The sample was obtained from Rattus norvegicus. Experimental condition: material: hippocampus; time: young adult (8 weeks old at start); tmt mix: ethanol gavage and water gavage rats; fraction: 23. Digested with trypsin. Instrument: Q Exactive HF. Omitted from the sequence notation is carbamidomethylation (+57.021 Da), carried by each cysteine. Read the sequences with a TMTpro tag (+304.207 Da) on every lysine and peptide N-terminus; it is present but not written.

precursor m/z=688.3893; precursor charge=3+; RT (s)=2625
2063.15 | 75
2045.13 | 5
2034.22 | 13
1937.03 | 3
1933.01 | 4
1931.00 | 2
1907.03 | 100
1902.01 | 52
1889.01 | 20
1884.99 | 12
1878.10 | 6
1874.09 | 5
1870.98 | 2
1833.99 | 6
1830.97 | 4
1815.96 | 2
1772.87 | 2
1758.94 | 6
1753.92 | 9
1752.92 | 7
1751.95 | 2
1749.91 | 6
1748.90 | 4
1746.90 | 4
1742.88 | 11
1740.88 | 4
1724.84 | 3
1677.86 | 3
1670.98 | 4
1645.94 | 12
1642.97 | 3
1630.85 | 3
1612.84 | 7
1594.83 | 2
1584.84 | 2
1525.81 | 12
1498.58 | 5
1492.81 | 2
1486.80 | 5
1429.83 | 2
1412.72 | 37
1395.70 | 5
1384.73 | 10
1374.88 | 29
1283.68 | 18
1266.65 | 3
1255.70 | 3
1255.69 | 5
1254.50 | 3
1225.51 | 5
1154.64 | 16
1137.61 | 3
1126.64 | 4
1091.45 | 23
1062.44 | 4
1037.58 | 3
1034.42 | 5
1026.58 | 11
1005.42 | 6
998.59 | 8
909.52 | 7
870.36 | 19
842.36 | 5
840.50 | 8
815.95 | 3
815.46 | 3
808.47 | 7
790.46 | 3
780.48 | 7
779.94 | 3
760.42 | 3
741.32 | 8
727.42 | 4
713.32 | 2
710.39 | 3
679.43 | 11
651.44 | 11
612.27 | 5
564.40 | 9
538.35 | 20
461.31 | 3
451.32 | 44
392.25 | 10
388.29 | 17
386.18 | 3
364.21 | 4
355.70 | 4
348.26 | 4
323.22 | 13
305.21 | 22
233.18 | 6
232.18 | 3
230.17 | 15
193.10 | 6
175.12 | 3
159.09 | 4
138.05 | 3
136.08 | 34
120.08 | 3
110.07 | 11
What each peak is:
m/z 451.32: y1 +K
m/z 538.35: y2 +S
m/z 651.44: y3 +L
m/z 780.48: y4 +E
m/z 909.52: y5 +E
m/z 1037.58: y6 +Q
m/z 461.31: b1 +R
m/z 727.42: b3 +HE
m/z 364.21: b3^2
m/z 840.50: b4 +L
m/z 1026.58: b5 +W
m/z 1154.64: b6 +Q
m/z 1283.68: b7 +E
m/z 1412.72: b8 +E
m/z 1525.81: b9 +L
m/z 1612.84: b10 +S
m/z 1584.84: y10-H2O
m/z 710.39: b3-NH3
m/z 355.70: b3-NH3^2
m/z 1137.61: b6-NH3
m/z 1266.65: b7-NH3
m/z 1395.70: b8-NH3
m/z 1594.83: b10-H2O
m/z 998.59: a5
m/z 1126.64: a6
m/z 1255.69: a7
m/z 1384.73: a8
m/z 2063.15: parent
m/z 110.07: Imm-H
m/z 159.09: Imm-W
m/z 305.21: whole tag
Matches:
1. RHELWQEELSK: very high
Modifications: only the fixed ones; Chemical formula: C80[13C]14H149N21[15N]4O26; Intensity explained: 38%; Measured neutral mass: 2062.146 Da; Residues the ladder does not order: H2-E3